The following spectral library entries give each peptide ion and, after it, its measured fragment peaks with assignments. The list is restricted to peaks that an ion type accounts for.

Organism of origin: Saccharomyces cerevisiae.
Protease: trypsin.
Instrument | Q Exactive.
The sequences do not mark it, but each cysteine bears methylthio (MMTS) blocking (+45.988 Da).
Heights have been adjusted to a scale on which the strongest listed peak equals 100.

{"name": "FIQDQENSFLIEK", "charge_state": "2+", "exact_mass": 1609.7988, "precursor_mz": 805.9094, "peaks": [[120.081, 78, "immonium F"], [129.102, 19, "y(1)-H2O+"], [130.086, 15, "y(1)-NH3+"], [147.113, 26, "y(1)+"], [215.138, 4, "int(IE-CO)"], [216.098, 4, "int(QD-CO)"], [233.165, 100, "a(2)+"], [242.150, 5, "int(IQ)"], [243.133, 4, "int(IE)"], [244.093, 23, "int(QD)"], [258.145, 31, "y(2)-H2O+"], [261.159, 25, "b(2)+"], [276.155, 31, "y(2)+"], [372.152, 5, "int(QDQ)"], [389.242, 24, "y(3)+"], [462.234, 5, "int(NSFL)"], [502.324, 26, "y(4)+"], [649.391, 12, "y(5)+"], [666.826, 20, "y(11)-H2O++"], [736.426, 16, "y(6)+"], [833.430, 5, "y(7)-NH3+"], [850.468, 26, "y(7)+"], [944.417, 4, "b(8)-H2O+"], [979.504, 23, "y(8)+"], [1090.539, 13, "y(9)-NH3+"], [1107.562, 15, "y(9)+"], [1204.556, 3, "b(10)-H2O+"], [1205.553, 9, "b(10)-NH3+"], [1222.601, 39, "y(10)+"], [1333.637, 23, "y(11)-NH3+"], [1350.652, 18, "y(11)+"]]}
Assignment confidence: 0.99

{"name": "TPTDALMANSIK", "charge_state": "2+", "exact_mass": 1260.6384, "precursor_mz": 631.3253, "peaks": [[87.056, 16, "immonium N"], [129.102, 87, "y(1)-H2O+"], [130.086, 38, "y(1)-NH3+"], [147.112, 61, "y(1)+"], [171.112, 89, "a(2)+"], [181.097, 15, "b(2)-H2O+"], [199.107, 100, "b(2)+"], [314.132, 27, "int(PTD)"], [347.228, 13, "y(3)+"], [385.170, 24, "int(PTDA)"], [415.180, 17, "b(4)+"], [461.271, 25, "y(4)+"], [498.254, 14, "int(PTDAL)"], [532.308, 42, "y(5)+"], [580.802, 26, "y(11)++"], [581.295, 28, "b(6)-H2O+"], [663.346, 72, "y(6)+"], [776.431, 51, "y(7)+"], [847.469, 54, "y(8)+"], [962.493, 65, "y(9)+"], [1046.510, 18, "y(10)-NH3+"], [1063.539, 76, "y(10)+"]]}
Assignment confidence: 0.99

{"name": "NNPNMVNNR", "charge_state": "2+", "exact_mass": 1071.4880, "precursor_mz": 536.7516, "peaks": [[87.056, 14, "a(1)+"], [175.118, 11, "y(1)+"], [212.066, 14, "b(2)-NH3+"], [229.093, 14, "b(2)+"], [403.206, 24, "y(3)+"], [422.709, 11, "y(7)++"], [502.273, 14, "y(4)+"], [633.310, 16, "y(5)+"], [747.359, 33, "y(6)+"], [844.407, 100, "y(7)+"]]}
Assignment confidence: 0.99